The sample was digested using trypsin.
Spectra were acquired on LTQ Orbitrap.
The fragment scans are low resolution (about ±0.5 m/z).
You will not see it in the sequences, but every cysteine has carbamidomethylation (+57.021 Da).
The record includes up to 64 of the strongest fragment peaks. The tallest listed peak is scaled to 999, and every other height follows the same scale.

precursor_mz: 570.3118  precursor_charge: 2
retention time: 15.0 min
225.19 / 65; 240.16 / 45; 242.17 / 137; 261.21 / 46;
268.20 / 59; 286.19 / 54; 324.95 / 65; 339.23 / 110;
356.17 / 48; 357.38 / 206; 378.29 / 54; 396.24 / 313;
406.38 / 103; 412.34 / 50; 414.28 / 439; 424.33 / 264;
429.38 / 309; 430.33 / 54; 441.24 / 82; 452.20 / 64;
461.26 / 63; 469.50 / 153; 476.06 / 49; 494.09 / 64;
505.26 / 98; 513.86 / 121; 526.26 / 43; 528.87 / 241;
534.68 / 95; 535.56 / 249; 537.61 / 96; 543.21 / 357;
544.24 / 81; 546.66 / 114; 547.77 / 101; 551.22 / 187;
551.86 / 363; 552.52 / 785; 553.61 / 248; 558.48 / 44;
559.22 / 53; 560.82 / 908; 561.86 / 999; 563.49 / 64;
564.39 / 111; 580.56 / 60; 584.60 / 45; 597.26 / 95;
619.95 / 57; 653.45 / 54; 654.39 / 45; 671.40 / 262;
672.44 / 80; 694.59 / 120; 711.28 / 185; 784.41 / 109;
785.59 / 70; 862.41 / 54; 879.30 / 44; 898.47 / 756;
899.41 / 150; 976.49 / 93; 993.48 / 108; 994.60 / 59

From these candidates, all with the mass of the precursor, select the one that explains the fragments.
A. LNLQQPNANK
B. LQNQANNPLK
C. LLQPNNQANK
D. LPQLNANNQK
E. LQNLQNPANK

E. Ion matches (b and y): 9 for A, 7 for B, 6 for C, 4 for D and 14 for E.

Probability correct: 0.99
Assigned peaks: b_2-NH3 (225.19), b_2 (242.17), y_2 (261.21), b_3-NH3 (339.23), b_3 (356.17), y_4-NH3 (412.34), y_4 (429.38), y_4 M+1 (430.33), a_4 (441.24), b_4-NH3 (452.20), b_4 (469.50), y_9++ (513.86), y_5-NH3 (526.26), y_5 (543.21), y_5 M+1 (544.24), precursor-H2O++ (560.82), b_5 (597.26), y_6-H2O (653.45), y_6 (671.40), y_6 M+1 (672.44), b_6 (711.28), y_7 (784.41), y_7 M+1 (785.59), b_8-NH3 (862.41), b_8 (879.30), y_8 (898.47), y_8 M+1 (899.41), b_9-NH3 (976.49), b_9 (993.48), b_9 M+1 (994.60)